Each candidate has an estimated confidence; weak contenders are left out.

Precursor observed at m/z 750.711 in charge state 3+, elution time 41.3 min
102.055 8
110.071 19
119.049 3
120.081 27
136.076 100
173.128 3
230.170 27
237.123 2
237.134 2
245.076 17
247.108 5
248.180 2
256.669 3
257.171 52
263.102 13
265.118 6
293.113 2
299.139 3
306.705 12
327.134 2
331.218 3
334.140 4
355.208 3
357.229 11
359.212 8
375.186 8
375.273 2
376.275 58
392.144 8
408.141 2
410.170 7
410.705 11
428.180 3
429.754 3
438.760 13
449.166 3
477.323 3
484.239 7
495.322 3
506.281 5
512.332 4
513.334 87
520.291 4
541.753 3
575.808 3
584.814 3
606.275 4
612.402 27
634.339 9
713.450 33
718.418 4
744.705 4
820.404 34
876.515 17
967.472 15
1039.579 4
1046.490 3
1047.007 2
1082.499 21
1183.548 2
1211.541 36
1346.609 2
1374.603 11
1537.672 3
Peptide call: (tmt)-EFQDAFDEYYTVHK(tmt) (99%)
Mods: a TMT 6/10/11-plex tag on the N-terminus and a TMT 6/10/11-plex tag on K14
Molecular formula: C99[13C]8H150N20[15N]2O31
Theoretical neutral mass: 2249.1046 Da
Matched intensity: 92%
Cleavages seen: 12 of 13
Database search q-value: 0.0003
Residues the ladder does not order: D4-A5
Assignments:
y1 376.275
y2 513.334
y2++ 257.171
y3 612.402
y3++ 306.705
y4 713.450
y4++ 357.229
y5 876.515
y5++ 438.760
y6 1039.579
y6++ 520.291
y7++ 584.814
b1 359.212
b2 506.281
b3 634.339
b5 820.404
b6 967.472
b7 1082.499
b8 1211.541
b9 1374.603
b10 1537.672
y2-H2O 495.322
y5-H2O++ 429.754
y7-H2O++ 575.808
a1 331.218
a8 1183.548
a9 1346.609
precursor-H2O+++ 744.705
int. YT-CO 237.123
int. VH 237.134
int. DE 245.076
int. YT-H2O 247.108
int. FD 263.102
int. YT 265.118
int. EY 293.113
int. YY-CO 299.139
int. YY 327.134
int. DAF 334.140
int. FDE 392.144
int. DEY 408.141
int. YYT-H2O 410.170
int. YYT 428.180
int. DAFD 449.166
imm(E) 102.055
imm(H) 110.071
imm(F) 120.081
imm(Y) 136.076
intact tag 230.170

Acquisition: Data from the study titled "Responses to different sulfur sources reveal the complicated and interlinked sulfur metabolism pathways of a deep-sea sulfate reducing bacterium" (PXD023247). Species sampled: Oceanidesulfovibrio marinus. Experimental condition: run type: fraction series; strain: CS1; material: cells. The digest was prepared with trypsin. The instrument in this experiment was Q Exactive Plus; ions were fragmented by HCD.